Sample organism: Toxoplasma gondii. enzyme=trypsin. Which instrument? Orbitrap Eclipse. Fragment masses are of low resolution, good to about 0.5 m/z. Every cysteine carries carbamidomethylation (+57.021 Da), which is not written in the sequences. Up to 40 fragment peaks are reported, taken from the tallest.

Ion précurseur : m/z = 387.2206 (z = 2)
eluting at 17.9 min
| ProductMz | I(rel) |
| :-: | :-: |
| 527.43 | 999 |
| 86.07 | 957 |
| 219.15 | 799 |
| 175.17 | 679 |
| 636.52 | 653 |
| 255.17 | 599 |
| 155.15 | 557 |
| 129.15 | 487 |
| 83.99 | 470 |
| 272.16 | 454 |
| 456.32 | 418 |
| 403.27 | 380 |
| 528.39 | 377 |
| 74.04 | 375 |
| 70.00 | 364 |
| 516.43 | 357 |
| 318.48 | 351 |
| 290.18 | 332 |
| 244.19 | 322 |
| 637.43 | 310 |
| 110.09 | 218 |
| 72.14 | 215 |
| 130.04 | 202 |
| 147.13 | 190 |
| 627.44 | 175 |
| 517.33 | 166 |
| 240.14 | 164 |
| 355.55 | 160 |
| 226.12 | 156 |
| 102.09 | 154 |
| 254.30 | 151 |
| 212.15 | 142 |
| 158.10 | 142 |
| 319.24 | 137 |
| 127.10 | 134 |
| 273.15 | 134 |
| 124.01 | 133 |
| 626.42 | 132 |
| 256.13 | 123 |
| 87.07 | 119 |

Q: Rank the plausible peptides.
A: M(ox)VAAIPR (99%)

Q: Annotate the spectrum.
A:
70.00,imm. P
72.14,imm. V
86.07,imm. L/I
158.10,y1-NH3
175.17,y1
219.15,a2
254.30,y2-H2O
272.16,y2
290.18,a3
456.32,y4
527.43,y5
528.39,y5 iso1
626.42,y6